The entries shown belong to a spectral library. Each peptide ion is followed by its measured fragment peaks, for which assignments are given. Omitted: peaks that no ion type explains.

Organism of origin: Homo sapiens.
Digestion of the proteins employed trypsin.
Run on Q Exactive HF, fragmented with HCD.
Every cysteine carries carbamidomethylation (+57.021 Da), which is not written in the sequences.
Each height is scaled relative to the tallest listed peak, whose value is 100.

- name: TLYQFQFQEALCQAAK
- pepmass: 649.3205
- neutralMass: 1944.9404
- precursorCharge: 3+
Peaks
(120.081, 100) imm(F);
(187.144, 65) a2+;
(577.276, 36) y5+;
(136.075, 35) imm(Y);
(292.128, 34) int YQ;
(101.071, 33) imm(Q);
(215.138, 28) b2+;
(761.394, 24) y7+;
(690.359, 23) y6+;
(276.134, 22) int QF;
(890.436, 16) y8+;
(129.102, 10) y1-H2O+;
(378.200, 9) b3+;
(289.096, 9) int CQ;
(1001.472, 9) y9-NH3+;
(102.055, 8) imm(E);
(147.113, 7) y1+;
(133.043, 6) imm(C(cam));
(417.244, 6) y4+;
(289.188, 6) y3+
Match probability: 99%

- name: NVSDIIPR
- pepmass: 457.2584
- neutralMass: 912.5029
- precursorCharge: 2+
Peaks
(186.124, 100) a2+;
(700.399, 85) y6+;
(498.340, 55) y4+;
(255.145, 29) y2-NH3+;
(169.097, 26) int VS-H2O;
(272.172, 25) y2+;
(175.119, 24) y1+;
(214.119, 15) b2+;
(613.368, 13) y5+;
(316.150, 11) int SDI;
(385.257, 10) y3+;
(158.092, 7) y1-NH3+;
(201.124, 5) int DI-CO;
(112.087, 4) imm(R-NH3);
(229.118, 4) int DI;
(197.092, 3) b2-NH3+;
(187.108, 3) int VS;
(682.388, 3) y6-H2O+
Match probability: 99%